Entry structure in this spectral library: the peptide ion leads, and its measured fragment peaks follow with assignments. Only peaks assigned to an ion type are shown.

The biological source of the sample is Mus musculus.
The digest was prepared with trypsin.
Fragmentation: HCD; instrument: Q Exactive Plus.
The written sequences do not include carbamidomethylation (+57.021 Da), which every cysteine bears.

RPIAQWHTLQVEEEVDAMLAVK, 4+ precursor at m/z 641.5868
246.181 15 y2
317.218 13 y3
318.111 13 internal-DAM
487.261 15 b12^3+
495.765 36 b8^2+
543.304 23 b9-H2O^2+
552.309 26 b9^2+
561.336 25 y5
607.329 14 b10-H2O^2+
616.338 100 b10^2+
632.380 33 y6
665.872 32 b11^2+
730.396 40 b12^2+
747.406 81 y7
752.417 13 b6
794.915 41 b13^2+
846.476 30 y8
859.437 29 b14^2+
889.472 16 b7
Probability correct: 99%

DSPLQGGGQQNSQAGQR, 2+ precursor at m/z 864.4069
175.119 15 y1
282.108 21 b3-H2O
300.119 8 b3
339.202 35 internal-PLQ
360.198 21 y3
385.208 8 a4
413.202 9 b4
431.234 21 y4
646.327 15 y6
649.297 12 y13-H2O^2+
658.306 8 y13^2+
754.862 18 y15-NH3^2+
760.367 17 y7
763.374 34 y15^2+
888.429 20 y8
1016.487 9 y9
1073.503 16 y10
1130.525 27 y11
1170.531 13 y12-NH3
1187.549 100 y12
1298.577 19 y13-NH3
1315.604 25 y13
Probability correct: 99%